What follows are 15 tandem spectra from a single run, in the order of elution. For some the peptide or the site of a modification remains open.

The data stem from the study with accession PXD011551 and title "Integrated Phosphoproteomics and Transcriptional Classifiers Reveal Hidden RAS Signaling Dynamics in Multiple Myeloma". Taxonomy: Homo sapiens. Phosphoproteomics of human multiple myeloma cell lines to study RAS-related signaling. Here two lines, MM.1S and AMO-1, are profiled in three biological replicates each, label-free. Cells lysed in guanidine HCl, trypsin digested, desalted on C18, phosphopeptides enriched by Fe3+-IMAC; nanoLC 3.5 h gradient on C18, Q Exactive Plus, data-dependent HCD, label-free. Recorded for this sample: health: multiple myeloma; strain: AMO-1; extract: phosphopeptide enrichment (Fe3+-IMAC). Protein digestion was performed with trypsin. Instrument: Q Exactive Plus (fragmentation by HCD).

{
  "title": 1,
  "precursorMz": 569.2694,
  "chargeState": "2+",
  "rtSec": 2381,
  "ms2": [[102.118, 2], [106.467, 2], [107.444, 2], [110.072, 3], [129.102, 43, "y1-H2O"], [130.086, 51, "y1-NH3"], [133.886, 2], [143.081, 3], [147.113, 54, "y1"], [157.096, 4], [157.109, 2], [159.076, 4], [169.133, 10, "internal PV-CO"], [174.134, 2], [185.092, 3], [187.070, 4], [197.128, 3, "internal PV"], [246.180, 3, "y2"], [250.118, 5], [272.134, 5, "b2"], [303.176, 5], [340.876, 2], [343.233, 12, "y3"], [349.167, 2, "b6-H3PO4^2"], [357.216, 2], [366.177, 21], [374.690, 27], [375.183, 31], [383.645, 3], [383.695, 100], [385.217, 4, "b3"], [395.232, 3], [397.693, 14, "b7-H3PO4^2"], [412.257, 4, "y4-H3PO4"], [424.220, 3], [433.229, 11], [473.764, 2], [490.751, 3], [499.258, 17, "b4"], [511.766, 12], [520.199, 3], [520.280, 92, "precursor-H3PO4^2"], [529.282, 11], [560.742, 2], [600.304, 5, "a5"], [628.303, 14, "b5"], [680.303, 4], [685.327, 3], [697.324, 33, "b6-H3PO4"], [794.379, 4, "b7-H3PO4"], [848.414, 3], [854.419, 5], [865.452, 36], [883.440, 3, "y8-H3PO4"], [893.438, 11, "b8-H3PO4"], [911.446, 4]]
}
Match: RDLNES(ph)PVK
Match probability: 99%
Matched intensity: 53%
Bonds covered: 7 of 8
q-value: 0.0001
Order not fixed by the main ion series: R1-D2

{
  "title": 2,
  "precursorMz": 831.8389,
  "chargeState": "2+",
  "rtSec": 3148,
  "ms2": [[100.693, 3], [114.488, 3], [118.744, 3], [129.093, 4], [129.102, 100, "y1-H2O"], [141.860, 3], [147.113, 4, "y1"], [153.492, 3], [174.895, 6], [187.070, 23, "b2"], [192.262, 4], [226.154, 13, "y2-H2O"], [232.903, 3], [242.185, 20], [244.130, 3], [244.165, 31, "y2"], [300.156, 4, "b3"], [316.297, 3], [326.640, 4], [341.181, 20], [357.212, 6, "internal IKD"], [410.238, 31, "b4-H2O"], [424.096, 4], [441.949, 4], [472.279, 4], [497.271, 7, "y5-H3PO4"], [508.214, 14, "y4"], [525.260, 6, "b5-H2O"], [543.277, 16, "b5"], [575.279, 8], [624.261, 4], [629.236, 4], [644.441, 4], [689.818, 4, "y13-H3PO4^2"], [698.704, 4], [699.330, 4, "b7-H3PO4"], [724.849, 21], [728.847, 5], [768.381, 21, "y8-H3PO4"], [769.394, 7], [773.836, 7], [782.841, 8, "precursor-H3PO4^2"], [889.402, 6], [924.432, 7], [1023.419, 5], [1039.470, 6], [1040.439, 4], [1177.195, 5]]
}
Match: GEIKDSS(ph)PSSSPS(ph)PK
Match probability: 75%
Next best: GEIKDS(ph)SPSSSPS(ph)PK, 20%
The site of the modification is ambiguous.

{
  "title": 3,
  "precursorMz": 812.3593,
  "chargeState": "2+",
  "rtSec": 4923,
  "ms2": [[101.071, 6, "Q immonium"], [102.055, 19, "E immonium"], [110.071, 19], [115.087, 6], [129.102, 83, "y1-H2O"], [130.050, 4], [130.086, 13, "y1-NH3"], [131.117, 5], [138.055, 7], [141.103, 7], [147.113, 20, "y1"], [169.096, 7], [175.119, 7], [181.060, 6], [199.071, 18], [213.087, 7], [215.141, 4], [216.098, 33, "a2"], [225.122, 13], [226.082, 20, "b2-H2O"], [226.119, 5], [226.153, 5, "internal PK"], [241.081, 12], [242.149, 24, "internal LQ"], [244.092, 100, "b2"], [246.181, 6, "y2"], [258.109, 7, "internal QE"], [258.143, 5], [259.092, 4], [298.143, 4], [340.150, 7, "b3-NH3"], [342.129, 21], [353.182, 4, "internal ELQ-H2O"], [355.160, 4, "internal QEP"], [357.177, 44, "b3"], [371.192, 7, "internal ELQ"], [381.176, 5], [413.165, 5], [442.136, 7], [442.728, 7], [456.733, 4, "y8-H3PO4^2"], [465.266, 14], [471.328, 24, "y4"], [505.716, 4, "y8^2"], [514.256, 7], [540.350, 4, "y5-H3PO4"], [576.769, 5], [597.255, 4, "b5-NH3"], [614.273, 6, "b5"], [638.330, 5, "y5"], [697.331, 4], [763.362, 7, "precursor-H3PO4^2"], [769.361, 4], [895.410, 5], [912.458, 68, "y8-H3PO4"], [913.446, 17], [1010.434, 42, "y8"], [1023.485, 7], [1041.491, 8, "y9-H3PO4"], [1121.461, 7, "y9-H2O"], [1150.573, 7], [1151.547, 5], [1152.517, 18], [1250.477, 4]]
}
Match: NELQEPC(cam)DS(ph)PKVK
Match probability: 99%
Matched intensity: 68%
Bonds covered: 7 of 12
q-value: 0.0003
Order not fixed by the main ion series: N1-E2, Q4-E5, P6-D8, P10-K11

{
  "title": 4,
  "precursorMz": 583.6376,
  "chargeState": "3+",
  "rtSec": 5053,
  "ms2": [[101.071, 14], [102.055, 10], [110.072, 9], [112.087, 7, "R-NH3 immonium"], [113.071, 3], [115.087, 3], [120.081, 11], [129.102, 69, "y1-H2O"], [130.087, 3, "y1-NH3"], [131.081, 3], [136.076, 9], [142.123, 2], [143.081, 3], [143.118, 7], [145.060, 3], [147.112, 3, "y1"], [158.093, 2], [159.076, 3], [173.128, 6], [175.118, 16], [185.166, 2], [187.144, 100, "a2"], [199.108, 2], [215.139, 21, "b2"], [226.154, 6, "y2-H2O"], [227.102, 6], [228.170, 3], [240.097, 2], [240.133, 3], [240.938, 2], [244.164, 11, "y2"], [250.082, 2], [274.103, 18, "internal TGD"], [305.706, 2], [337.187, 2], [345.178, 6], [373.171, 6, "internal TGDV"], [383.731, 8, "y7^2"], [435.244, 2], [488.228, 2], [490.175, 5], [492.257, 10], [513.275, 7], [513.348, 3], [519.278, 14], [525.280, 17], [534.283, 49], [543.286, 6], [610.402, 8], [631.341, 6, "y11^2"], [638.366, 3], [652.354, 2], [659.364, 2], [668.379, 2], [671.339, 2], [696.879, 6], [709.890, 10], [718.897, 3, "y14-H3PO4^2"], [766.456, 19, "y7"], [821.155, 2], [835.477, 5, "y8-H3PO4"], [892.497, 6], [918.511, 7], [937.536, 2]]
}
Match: TLTGDVKTS(ph)PPRTAPK
Match probability: 85%
Matched intensity: 48%
Bonds covered: 5 of 15
Order not fixed by the main ion series: T1-L2, T3-D5, V6-S9, P10-A14

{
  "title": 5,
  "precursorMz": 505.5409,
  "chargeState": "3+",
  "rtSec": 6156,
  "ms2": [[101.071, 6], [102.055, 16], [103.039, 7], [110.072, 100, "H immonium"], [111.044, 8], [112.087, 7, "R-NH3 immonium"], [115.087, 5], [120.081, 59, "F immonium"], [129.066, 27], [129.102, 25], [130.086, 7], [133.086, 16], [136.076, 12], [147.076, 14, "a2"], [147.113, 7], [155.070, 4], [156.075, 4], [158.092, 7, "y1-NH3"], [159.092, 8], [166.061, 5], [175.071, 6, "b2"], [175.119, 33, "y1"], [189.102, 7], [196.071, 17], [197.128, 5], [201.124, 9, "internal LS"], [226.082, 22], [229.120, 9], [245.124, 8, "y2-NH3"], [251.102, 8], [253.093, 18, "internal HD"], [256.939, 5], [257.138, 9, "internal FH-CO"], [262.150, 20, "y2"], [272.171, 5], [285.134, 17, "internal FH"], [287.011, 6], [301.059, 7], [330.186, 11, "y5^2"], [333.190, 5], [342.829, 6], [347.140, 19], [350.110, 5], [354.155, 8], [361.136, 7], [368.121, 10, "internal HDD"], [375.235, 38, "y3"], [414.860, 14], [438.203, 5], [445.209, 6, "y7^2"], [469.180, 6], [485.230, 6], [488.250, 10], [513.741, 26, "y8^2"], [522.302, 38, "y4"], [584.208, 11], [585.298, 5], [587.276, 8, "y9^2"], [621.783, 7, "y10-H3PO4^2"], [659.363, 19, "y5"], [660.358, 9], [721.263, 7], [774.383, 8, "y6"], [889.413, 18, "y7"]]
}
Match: SSS(ph)FHDDHFLSR
Match probability: 95%
Matched intensity: 57%
Bonds covered: 10 of 11
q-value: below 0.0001
Order not fixed by the main ion series: none

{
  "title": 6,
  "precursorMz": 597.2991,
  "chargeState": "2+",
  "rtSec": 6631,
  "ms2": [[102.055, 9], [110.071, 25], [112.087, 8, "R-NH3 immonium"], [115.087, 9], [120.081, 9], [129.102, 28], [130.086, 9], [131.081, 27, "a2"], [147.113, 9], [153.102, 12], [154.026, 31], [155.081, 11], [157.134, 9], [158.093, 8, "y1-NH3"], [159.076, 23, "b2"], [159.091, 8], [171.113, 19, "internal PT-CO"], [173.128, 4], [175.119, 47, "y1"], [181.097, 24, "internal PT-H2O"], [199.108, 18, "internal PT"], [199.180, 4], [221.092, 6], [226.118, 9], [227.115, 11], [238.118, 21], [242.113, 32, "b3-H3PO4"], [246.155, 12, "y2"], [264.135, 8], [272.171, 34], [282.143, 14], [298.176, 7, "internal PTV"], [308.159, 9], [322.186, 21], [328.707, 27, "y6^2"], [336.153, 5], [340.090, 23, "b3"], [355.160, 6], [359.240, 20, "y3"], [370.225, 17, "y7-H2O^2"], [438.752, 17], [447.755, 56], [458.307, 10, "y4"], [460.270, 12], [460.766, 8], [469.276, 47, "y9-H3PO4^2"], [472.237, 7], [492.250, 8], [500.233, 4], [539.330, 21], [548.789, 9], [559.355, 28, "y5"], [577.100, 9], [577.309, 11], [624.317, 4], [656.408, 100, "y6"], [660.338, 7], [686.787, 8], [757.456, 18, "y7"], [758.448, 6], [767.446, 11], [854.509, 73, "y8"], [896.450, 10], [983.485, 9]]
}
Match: SAT(ph)PTPTVIAR
Match probability: 99%
Matched intensity: 52%
Bonds covered: 9 of 10
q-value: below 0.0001
Order not fixed by the main ion series: S1-A2

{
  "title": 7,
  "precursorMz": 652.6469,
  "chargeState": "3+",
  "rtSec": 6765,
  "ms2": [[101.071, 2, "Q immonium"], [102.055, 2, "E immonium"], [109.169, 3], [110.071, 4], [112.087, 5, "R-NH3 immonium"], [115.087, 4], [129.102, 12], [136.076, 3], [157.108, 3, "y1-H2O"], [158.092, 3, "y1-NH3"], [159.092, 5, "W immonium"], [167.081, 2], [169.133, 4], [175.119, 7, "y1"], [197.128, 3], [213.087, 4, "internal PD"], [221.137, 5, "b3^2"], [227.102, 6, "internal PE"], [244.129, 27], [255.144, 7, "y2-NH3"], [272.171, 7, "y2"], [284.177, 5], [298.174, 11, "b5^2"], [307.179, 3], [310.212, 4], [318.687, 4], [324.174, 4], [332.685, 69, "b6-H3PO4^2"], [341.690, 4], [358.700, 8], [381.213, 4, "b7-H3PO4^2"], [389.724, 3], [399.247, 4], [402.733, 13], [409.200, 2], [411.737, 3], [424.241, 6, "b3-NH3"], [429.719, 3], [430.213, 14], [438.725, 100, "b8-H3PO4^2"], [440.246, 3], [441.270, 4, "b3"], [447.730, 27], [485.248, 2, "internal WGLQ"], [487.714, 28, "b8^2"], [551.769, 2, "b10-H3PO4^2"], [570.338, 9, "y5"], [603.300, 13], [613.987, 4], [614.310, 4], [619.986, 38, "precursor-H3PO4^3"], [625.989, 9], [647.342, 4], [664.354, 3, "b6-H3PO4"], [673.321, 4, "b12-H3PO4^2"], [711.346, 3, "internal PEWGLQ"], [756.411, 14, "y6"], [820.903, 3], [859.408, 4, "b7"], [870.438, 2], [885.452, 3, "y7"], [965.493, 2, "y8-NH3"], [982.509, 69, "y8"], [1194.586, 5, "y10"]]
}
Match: RQRPGS(ph)PDPEWGLQPR
Match probability: 99%
Matched intensity: 68%
Bonds covered: 10 of 15
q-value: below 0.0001
Order not fixed by the main ion series: R1-R3, P4-G5, G12-Q14

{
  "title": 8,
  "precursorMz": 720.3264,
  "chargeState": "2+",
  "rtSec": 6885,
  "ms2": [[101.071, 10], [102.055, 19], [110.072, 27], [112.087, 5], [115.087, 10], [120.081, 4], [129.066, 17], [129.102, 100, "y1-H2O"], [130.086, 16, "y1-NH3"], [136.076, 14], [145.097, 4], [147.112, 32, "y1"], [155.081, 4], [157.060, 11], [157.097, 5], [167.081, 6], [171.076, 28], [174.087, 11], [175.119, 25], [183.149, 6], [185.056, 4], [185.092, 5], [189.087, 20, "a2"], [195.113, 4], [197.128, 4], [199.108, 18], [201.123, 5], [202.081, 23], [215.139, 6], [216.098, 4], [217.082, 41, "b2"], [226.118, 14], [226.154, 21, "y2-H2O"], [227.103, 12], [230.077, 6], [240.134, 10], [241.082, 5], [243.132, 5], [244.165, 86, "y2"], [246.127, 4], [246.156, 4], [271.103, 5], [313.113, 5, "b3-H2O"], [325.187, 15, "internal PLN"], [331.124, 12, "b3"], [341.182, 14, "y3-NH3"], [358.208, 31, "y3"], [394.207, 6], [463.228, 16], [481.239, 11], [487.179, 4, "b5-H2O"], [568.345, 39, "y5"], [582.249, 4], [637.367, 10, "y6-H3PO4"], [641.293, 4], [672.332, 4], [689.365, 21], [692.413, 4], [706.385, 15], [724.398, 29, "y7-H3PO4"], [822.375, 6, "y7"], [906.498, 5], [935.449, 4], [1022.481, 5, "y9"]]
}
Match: TDNSSLSS(ph)PLNPK
Match probability: 90%
Next best: TDNSSLS(ph)SPLNPK, 5%
The site of the modification is ambiguous.
Matched intensity: 53%
Bonds covered: 8 of 12
Order not fixed by the main ion series: T1-D2, S5-L6, S7-S8, P9-L10

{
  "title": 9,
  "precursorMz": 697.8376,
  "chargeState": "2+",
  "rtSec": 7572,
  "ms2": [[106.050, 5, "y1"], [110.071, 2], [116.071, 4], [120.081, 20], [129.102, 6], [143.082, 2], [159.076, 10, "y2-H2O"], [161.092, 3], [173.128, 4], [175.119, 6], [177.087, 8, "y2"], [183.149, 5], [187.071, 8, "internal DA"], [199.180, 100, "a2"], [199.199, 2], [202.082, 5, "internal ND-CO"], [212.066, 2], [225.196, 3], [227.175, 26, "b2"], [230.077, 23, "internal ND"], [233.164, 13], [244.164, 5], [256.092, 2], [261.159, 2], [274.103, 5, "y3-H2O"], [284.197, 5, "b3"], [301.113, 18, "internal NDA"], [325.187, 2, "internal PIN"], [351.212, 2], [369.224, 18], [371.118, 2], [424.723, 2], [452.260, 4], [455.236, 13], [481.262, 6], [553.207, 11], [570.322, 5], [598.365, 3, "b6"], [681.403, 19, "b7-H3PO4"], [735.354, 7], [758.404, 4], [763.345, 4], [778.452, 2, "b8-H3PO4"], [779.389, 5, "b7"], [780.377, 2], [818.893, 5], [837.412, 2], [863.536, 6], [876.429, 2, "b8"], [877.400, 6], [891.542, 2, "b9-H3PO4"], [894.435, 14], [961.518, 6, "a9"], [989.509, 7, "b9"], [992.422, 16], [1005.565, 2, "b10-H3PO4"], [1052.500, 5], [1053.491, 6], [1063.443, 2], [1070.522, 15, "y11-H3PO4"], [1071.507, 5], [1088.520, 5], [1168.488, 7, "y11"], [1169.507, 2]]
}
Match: LLGGTRT(ph)PINDAS
Match probability: 95%
Matched intensity: 54%
Bonds covered: 8 of 12
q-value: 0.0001
Order not fixed by the main ion series: G4-R6, N10-D11

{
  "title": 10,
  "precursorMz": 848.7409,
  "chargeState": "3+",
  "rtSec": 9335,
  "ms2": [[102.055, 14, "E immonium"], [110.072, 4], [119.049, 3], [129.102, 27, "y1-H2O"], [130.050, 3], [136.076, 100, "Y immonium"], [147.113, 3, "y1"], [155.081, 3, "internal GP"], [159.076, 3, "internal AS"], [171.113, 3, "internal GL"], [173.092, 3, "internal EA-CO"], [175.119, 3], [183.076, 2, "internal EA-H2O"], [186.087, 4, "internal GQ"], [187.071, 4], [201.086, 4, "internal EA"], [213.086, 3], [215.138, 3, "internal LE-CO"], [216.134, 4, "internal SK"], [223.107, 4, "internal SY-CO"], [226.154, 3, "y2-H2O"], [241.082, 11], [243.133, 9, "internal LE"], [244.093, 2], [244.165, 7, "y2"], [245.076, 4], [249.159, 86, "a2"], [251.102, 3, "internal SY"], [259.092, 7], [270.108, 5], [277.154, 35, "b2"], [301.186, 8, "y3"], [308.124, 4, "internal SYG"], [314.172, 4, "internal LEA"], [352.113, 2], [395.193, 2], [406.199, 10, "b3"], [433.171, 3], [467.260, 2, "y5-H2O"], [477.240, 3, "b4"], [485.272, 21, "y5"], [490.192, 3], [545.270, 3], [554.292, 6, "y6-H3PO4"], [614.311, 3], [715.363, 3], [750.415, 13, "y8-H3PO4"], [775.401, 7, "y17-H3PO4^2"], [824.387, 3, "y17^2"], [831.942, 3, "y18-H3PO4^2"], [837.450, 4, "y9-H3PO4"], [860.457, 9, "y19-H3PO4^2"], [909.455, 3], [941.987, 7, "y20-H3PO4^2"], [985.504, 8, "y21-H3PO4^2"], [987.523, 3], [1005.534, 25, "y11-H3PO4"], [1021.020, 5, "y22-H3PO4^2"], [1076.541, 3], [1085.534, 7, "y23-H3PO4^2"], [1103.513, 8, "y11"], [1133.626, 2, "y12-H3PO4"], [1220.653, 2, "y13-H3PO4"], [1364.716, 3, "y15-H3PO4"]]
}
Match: YLEASYGLGQGSSKPASPVS(ph)PSGPK
Match probability: 98%
Matched intensity: 86%
Bonds covered: 9 of 24
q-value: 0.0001
Order not fixed by the main ion series: Y1-L2, S5-L8, G9-K14, P15-S20, P21-S22

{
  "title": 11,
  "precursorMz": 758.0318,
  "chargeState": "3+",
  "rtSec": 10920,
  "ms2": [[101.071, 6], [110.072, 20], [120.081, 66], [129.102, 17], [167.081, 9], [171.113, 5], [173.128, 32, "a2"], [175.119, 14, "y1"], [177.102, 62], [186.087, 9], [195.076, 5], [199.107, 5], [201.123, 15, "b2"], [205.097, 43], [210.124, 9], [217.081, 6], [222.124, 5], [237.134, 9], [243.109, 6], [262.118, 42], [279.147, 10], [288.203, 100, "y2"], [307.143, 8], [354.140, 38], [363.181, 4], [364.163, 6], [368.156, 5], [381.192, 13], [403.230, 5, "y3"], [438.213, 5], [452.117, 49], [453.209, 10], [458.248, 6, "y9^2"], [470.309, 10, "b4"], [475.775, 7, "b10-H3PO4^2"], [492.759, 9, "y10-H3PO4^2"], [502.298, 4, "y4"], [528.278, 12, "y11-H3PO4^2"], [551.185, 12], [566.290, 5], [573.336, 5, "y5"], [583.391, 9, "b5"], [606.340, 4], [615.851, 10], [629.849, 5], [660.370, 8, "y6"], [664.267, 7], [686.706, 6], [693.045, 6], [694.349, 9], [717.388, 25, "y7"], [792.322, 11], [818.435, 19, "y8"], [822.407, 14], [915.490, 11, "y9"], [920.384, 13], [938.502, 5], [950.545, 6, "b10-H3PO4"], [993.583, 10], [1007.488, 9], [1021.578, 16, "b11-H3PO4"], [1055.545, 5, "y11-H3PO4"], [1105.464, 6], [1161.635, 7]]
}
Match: TVIRLPSGS(ph)GAAS(ph)PTGSAVDIR
Match probability: 55%
Next best: TVIRLPS(ph)GSGAAS(ph)PTGSAVDIR, 45%
The site of the modification is ambiguous.

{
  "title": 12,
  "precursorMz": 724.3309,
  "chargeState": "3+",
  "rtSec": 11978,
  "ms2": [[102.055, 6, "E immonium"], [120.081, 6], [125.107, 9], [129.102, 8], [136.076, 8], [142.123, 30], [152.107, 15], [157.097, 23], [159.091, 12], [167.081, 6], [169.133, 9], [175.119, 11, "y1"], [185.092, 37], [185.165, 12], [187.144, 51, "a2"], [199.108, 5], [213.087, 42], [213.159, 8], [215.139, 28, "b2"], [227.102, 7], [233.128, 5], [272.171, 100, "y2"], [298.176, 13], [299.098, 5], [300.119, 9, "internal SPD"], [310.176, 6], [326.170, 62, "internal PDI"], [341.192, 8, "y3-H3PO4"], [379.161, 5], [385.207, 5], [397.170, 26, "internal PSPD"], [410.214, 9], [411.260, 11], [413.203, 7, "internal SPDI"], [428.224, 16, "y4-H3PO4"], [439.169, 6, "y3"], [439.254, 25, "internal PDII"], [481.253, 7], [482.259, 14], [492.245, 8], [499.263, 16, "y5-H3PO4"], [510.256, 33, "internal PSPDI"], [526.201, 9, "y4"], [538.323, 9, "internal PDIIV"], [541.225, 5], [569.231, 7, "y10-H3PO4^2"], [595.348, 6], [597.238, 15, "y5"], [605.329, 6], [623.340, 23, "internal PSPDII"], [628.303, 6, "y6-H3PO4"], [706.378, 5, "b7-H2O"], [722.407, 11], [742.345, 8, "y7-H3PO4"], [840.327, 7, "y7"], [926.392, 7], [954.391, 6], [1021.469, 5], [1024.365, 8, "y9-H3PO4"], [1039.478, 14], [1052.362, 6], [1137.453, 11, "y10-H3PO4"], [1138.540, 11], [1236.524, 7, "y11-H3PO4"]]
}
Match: LTPSPDIIVLS(ph)DNEASS(ph)PR
Match probability: 99%
Matched intensity: 56%
Bonds covered: 7 of 18
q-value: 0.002
Order not fixed by the main ion series: L1-T2, P3-D12, N13-E14

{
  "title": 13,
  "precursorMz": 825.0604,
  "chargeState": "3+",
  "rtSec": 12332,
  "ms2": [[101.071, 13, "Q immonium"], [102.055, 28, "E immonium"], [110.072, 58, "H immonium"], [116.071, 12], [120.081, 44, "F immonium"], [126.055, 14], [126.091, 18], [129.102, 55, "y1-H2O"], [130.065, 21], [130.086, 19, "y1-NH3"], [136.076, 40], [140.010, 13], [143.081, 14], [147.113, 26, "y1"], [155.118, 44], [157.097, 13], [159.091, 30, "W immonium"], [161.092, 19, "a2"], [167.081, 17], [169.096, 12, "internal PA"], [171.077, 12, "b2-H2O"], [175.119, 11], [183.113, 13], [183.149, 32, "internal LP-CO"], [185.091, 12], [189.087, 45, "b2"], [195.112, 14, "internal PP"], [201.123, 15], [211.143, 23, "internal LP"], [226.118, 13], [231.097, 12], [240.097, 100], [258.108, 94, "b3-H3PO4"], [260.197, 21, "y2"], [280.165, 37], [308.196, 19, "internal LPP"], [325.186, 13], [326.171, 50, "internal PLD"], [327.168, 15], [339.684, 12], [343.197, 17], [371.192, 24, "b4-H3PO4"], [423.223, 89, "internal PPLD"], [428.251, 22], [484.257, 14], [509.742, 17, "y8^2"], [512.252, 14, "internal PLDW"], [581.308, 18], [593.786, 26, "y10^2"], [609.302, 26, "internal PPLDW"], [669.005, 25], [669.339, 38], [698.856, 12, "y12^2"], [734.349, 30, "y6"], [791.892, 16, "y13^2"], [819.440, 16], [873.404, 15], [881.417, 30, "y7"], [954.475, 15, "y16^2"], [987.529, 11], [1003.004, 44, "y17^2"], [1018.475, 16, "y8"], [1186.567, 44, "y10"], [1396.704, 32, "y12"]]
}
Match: TSS(ph)LPPLDWPLPAHFGQC(cam)ELK
Match probability: 75%
Next best: TS(ph)SLPPLDWPLPAHFGQC(cam)ELK, 15%
The site of the modification is ambiguous.

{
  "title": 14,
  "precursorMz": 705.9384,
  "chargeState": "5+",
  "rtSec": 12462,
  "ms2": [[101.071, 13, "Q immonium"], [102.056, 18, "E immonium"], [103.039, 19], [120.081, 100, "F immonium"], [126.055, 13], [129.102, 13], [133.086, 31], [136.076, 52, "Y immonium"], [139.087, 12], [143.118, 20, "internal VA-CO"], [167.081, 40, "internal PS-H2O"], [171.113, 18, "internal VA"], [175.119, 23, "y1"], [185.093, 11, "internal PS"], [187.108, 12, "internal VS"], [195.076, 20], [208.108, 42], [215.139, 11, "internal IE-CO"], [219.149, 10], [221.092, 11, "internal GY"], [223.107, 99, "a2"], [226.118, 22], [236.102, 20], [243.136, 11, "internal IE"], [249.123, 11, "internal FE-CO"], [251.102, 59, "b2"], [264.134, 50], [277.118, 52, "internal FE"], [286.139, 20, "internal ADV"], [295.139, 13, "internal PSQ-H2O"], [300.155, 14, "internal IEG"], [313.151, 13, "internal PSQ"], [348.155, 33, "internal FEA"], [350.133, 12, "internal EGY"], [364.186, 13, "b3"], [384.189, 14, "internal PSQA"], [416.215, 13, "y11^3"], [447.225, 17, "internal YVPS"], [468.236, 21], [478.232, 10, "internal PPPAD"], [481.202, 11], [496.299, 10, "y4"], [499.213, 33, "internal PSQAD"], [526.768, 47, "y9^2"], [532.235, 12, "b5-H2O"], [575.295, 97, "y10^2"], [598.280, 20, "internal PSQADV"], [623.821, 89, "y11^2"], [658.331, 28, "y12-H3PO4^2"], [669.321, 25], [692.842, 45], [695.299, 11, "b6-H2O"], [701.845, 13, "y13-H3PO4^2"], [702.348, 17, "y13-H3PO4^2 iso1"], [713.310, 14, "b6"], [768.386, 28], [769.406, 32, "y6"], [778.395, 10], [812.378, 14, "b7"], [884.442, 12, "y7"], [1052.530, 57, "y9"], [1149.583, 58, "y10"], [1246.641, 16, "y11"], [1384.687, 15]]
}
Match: SYIEGYVPSQADVAVFEAVSS(ph)PPPADLC(cam)HALR
Match probability: 85%
Next best: SYIEGYVPSQADVAVFEAVS(ph)SPPPADLC(cam)HALR, 5%
The site of the modification is ambiguous.
Matched intensity: 76%
Bonds covered: 11 of 31
Order not fixed by the main ion series: S1-Y2, E4-Y6, P8-S21, P24-A25, L27-C28, H29-L31

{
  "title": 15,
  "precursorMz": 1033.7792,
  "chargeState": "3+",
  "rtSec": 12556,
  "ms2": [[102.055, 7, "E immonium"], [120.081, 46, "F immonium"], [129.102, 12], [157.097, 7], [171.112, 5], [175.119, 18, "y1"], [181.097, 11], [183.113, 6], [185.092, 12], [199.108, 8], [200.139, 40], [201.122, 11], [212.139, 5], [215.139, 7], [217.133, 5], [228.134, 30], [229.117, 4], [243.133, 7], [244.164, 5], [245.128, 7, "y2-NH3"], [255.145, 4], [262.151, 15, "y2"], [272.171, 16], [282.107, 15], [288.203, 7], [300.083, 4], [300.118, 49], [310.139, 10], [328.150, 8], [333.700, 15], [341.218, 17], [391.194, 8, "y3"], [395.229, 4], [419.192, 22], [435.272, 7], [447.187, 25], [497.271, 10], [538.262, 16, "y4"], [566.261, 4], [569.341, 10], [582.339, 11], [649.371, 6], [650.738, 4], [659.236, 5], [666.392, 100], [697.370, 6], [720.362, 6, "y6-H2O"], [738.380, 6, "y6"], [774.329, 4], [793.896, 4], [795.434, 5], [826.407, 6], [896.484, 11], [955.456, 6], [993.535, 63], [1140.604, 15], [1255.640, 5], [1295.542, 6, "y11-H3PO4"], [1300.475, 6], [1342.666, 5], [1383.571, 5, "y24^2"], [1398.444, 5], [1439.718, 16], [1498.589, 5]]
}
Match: YGLLANTEDPTEMASLDS(ph)DEETVFESR
Match probability: 55%
Next best: YGLLANTEDPTEMASLDSDEET(ph)VFESR, 20%; YGLLANTEDPTEMAS(ph)LDSDEETVFESR, 10%
The site of the modification is ambiguous.